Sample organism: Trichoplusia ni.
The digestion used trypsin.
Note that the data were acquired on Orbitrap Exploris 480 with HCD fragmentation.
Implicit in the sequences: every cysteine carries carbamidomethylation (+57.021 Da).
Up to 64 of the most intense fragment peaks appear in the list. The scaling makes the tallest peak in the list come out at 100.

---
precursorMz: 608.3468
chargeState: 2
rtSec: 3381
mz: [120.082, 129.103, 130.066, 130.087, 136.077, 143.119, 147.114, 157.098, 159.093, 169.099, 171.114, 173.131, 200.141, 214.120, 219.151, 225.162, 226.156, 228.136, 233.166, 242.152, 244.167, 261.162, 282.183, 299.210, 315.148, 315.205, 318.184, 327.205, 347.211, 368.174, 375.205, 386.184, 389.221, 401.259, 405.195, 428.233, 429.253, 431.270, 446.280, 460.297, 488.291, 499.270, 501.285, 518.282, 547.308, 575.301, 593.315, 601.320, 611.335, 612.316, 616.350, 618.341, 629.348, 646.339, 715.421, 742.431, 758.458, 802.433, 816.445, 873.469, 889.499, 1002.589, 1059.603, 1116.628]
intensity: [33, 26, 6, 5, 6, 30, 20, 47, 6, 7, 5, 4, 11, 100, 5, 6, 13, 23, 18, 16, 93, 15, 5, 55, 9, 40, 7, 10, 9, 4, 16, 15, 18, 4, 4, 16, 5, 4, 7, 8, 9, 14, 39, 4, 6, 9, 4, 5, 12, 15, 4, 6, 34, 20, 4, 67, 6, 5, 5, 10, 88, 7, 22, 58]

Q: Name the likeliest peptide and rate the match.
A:
- VGGLFLQWAPK - very high

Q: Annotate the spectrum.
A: 147.114 y1 | 244.167 y2 | 315.205 y3 | 501.285 y4 | 629.348 y5 | 742.431 y6 | 889.499 y7 | 1002.589 y8 | 1059.603 y9 | 1116.628 y10 | 157.098 b2 | 214.120 b3 | 327.205 b4 | 715.421 b7 | 130.087 y1-NH3 | 226.156 y2-H2O | 612.316 y5-NH3 | 129.103 a2 | 299.210 a4 | 143.119 internal GL-CO | 169.099 internal AP | 171.114 internal GL | 228.136 internal GGL | 233.166 internal LF-CO | 242.152 internal LQ | 261.162 internal LF | 315.148 internal QW | 318.184 internal GLF | 375.205 internal GGLF | 386.184 internal QWA | 389.221 internal FLQ | 428.233 internal LQW | 431.270 internal GLFL | 499.270 internal LQWA | 575.301 internal FLQW | 120.082 immonium F | 159.093 immonium W

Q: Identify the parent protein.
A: Uncharacterized protein LOC113501504 isoform X1 (LOC113501504, A0A7E5WE84), residues 156 to 166.

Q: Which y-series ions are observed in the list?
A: y1, y2, y3, y4, y5, y6, y7, y8, y9 and y10.

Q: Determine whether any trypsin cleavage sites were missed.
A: Missed cleavages: none.